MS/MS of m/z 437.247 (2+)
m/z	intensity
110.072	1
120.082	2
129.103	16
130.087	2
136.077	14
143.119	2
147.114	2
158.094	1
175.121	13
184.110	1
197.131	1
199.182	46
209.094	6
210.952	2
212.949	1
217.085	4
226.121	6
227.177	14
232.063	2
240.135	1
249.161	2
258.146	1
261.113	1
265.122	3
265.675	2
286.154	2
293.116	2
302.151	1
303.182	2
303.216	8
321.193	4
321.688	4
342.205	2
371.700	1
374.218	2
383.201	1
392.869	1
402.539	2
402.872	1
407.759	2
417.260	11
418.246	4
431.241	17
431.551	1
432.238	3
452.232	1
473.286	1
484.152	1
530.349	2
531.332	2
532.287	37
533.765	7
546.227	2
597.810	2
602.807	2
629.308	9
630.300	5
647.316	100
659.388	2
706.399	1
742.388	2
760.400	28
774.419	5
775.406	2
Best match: LLN(+0.98)DNRK [confident, 99%]
Intensity explained: 65%; Backbone bonds with an ion: 6 of 6; Order taken from the database: none
Ions assigned:
  147.114 y1
  303.216 y2
  417.260 y3
  532.287 y4
  647.316 y5
  760.400 y6
  227.177 b2
  342.205 b3
  129.103 y1-H2O
  130.087 y1-NH3
  629.308 y5-H2O
  742.388 y6-H2O
  371.700 y6-H2O++
  199.182 a2

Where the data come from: Organism of origin: Homo sapiens. The data were collected using HCD fragmentation.